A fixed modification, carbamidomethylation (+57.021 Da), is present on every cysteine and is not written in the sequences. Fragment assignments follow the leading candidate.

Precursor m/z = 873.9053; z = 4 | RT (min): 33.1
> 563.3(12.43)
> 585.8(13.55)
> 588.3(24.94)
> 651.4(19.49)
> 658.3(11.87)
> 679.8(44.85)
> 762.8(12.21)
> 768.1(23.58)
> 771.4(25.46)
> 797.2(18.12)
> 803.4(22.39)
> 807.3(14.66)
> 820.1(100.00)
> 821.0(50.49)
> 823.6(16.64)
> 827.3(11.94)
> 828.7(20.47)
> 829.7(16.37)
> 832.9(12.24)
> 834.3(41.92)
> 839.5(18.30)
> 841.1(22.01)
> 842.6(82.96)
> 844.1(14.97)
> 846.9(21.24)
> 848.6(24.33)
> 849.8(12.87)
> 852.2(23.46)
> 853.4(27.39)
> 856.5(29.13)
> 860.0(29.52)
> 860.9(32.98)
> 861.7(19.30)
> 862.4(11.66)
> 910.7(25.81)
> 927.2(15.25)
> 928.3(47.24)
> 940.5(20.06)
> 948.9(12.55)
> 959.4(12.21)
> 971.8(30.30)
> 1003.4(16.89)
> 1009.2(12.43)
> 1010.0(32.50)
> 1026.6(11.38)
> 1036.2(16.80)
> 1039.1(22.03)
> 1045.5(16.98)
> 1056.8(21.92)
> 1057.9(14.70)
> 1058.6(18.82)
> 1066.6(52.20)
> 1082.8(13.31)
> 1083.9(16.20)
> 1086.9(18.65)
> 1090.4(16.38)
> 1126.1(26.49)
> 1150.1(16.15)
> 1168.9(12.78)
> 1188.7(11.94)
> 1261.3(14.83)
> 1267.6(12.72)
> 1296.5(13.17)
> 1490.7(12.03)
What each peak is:
ion	m/z
y11^2+	585.8
y15^2+	771.4
y16^2+	820.1
y19^2+	1009.2
y20^2+	1066.6
y23^2+	1267.6
b8	959.4
b10^2+	588.3
b15^2+	928.3
b18^2+	1090.4
y8-17	853.4
y13-18	1296.5
Proposed peptide: LNVFKNDQDTWDYTNPNLSGQGDPGSN[Deamidated]PNKR, probability 0.15; or LNVFKNDQDTWDYTNPNLSGQGDPGSNPN[Deamidated]KR, probability 0.15; or LNVFKNDQDTWDYTNPNLSGQ[Deamidated]GDPGSNPNKR, probability 0.05
Same sequence; the site is what is uncertain.

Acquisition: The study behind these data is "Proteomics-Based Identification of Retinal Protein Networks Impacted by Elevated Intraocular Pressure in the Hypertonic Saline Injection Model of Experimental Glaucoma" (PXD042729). The material is from Rattus norvegicus. Sample conditions: strain: Brown Norway; material: retina; health: ocular hypertension; treatment: hypertonic saline episcleral vein injection; time: 3 weeks after ocular hypertension. The sample was digested using trypsin. These spectra were measured on LTQ Orbitrap Velos. Fragments were measured at unit resolution, so match them within 0.5 m/z.